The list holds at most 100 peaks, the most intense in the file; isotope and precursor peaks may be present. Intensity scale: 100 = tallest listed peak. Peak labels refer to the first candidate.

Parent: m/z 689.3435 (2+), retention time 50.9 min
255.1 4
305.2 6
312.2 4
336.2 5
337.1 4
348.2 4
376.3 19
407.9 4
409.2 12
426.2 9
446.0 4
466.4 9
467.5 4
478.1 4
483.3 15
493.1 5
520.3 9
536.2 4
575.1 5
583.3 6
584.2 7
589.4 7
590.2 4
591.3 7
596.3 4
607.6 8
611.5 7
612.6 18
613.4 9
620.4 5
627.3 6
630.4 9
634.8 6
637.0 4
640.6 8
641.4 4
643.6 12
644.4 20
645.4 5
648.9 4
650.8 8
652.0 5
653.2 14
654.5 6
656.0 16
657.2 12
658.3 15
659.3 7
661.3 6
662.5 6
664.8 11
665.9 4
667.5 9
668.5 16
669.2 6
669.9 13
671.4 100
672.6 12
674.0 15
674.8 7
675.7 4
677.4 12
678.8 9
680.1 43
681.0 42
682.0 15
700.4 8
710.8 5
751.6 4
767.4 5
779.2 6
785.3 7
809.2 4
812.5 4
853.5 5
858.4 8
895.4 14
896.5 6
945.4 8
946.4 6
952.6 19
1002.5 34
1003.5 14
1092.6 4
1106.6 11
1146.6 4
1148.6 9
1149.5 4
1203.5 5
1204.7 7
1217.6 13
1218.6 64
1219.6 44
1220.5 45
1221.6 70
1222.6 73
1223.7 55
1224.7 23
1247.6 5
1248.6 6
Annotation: 312.2 [y3-NH3], 376.3 [b1], 409.2 [y4-NH3], 426.2 [y4], 483.3 [y5], 520.3 [b3], 589.4 [b4-H2O], 611.5 [y6], 680.1 [precursor-H2O^2+], 767.4 [b5], 858.4 [y8], 895.4 [b6], 896.5 [b6 isotope], 945.4 [y9], 952.6 [b7], 1002.5 [y10], 1003.5 [y10 isotope], 1106.6 [b9], 1203.5 [b10]
Best match: (tmtpro)-AGSSC(cam)QGPGPR (0.99)
Elemental formula: C49[13C]7H93N17[15N]2O19S | Calculated mass: 1376.6791 Da | Precursor mass error: -4.9 ppm | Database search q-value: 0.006 | Taxon: Homo sapiens | Order not fixed by the main ion series: S4-C5, P8-G9

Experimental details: organism=Homo sapiens. Experimental condition: strain: HEK293A; material: cells; extract: streptavidin pulldown of biotinylated proteins; multiplexed conditions: Galphaq(Q209L)-TurboID, Galphaq(wild type)-TurboID, TurboID-CaaX control. Proteins were subjected to digestion with trypsin. How were the spectra acquired? On Orbitrap Fusion, using CID. Fragment masses are of low resolution, good to about 0.5 m/z.